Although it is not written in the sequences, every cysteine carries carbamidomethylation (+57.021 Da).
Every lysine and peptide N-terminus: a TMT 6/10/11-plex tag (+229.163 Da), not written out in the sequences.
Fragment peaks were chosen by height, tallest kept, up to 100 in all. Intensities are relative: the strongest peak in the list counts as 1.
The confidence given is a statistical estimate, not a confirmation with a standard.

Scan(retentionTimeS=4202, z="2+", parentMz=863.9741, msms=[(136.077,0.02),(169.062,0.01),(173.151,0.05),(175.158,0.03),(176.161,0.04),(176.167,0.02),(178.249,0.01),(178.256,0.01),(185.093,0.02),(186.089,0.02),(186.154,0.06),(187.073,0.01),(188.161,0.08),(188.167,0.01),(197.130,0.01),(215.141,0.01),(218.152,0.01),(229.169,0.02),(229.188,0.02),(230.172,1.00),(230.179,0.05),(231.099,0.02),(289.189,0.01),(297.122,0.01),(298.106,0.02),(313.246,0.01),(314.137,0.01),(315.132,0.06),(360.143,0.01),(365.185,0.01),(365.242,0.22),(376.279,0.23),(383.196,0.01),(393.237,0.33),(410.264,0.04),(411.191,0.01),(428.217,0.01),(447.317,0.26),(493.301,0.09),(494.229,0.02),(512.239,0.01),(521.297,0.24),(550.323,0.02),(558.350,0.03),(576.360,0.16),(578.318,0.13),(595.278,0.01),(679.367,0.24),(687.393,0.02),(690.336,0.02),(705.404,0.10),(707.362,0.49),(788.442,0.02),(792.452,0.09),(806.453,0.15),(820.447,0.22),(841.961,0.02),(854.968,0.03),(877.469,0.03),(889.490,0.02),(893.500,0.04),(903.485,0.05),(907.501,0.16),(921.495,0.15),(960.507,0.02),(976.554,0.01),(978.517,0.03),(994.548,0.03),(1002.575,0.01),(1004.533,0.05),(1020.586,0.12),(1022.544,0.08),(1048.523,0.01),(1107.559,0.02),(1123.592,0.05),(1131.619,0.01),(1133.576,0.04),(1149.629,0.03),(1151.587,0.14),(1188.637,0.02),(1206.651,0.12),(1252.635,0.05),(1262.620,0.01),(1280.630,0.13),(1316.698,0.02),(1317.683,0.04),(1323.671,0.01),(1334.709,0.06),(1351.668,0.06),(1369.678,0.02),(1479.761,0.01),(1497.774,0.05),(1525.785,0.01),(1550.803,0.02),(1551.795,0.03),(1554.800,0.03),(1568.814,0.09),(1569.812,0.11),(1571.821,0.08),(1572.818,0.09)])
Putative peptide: YQGELTTEEAK (99%)
Modifications: only the fixed ones; Matched intensity: 82%; Protein match: Mycofactocin maturase MftC (Dhaf_3352, B8G2M0); Taxon: Desulfitobacterium hafniense; Precursor neutral mass: 1725.934 Da
Fragment annotation:
  136.077 immonium Y
  169.062 internal GE-18
  186.089 internal QG
  187.073 internal GE
  197.130 internal LT-18
  215.141 internal LT
  230.172 tag ion
  231.099 internal TE
  297.122 internal QGE-18
  315.132 internal QGE
  360.143 internal TEE
  365.242 a1
  376.279 y1
  393.237 b1
  428.217 internal QGEL
  447.317 y2
  493.301 a2
  521.297 b2
  550.323 a3
  558.350 y3-18
  576.360 y3
  578.318 b3
  679.367 a4
  687.393 y4-18
  690.336 b4-17
  705.404 y4
  707.362 b4
  788.442 y5-18
  792.452 a5
  806.453 y5
  820.447 b5
  854.968 parent-18^2+
  889.490 y6-18
  893.500 a6
  903.485 b6-18
  907.501 y6
  921.495 b6
  994.548 a7
  1002.575 y7-18
  1004.533 b7-18
  1020.586 y7
  1022.544 b7
  1123.592 a8
  1131.619 y8-18
  1133.576 b8-18
  1149.629 y8
  1151.587 b8
  1188.637 y9-18
  1206.651 y9
  1252.635 a9
  1262.620 b9-18
  1280.630 b9
  1316.698 y10-18
  1317.683 y10-17
  1323.671 a10
  1334.709 y10
  1351.668 b10

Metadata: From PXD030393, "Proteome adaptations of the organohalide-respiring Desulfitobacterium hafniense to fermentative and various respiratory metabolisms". The sample is from Desulfitobacterium hafniense DCB-2. The digestion used trypsin. Spectra were acquired by HCD fragmentation; the instrument was Orbitrap Fusion Lumos.